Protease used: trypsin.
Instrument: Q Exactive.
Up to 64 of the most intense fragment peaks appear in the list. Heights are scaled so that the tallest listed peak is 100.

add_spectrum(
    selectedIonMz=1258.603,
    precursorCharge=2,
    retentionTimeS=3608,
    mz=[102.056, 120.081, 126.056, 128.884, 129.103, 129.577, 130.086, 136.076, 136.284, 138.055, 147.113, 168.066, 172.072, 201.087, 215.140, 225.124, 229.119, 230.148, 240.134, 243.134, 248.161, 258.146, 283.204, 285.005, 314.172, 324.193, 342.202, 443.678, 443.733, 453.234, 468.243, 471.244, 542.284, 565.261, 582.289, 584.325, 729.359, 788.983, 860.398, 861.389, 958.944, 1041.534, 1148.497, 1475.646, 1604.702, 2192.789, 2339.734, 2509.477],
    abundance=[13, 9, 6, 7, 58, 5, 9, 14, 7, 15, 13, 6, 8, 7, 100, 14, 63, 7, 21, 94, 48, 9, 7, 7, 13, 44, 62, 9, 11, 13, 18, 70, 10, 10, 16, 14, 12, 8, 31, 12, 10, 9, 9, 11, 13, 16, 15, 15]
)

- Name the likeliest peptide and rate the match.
  EIVELAEKEGDGVTADMFNGYTK
P(correct): 99%
Could also be: none close

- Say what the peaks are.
  a2 at 215.140, b2 at 243.134, b4 at 471.244, int(VE) at 229.119, b3 at 342.202, y1-18 at 129.103, y2 at 248.161, b3-18 at 324.193, y7 at 860.398, int(EK-18) at 240.134, y4 at 468.243, y5 at 582.289, b2-18 at 225.124, immonium Y at 136.076, b5 at 584.325, int(ELA) at 314.172, b4-18 at 453.234, a1 at 102.056, y15 at 1604.702, y1 at 147.113, y6 at 729.359, y14 at 1475.646, y5-17 at 565.261, b18-18^2+ at 958.944, b9 at 1041.534, y1-17 at 130.086, immonium F at 120.081, int(EK) at 258.146, int(NG) at 172.072, y2-18 at 230.148, int(AE) at 201.087

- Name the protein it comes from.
  Ferritin/DPS domain-containing protein (HMPREF9195_00594, A0AA87NTL7, Treponema medium), residues 110 to 132.

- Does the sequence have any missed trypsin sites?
  n = 1; after K8.

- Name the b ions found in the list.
  b2, b3, b4, b5 and b9.